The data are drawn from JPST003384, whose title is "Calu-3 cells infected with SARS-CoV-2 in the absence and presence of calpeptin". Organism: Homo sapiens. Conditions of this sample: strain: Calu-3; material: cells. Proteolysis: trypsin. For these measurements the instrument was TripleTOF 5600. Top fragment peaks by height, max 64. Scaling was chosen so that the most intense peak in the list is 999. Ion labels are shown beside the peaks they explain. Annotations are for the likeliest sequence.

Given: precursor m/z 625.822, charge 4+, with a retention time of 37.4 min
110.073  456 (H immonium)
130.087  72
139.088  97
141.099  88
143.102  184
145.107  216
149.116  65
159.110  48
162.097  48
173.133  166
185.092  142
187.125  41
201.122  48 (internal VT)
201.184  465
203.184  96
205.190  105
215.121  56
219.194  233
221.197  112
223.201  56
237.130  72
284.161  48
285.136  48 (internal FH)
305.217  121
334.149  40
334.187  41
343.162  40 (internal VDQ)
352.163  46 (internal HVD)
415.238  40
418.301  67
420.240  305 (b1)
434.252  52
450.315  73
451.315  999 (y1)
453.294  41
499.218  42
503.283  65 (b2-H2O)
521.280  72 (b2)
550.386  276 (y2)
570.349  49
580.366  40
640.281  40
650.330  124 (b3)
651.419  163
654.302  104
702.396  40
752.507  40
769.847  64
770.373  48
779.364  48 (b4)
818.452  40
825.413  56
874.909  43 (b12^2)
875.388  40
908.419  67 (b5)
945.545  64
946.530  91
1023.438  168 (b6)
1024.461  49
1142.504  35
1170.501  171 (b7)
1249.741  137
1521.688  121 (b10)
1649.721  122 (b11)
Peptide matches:
- (itraq8)-DTEEEDFHVDQVTTVK(itraq8) [99%]
Modifications: an iTRAQ 8-plex tag on the N-terminus and an iTRAQ 8-plex tag on K16 | Backbone bonds with an ion: 12 of 15 | Source protein: Alpha-1-antitrypsin (SERPINA1, P01009) | Location: 226-241 | Measured neutral mass: 2499.259 Da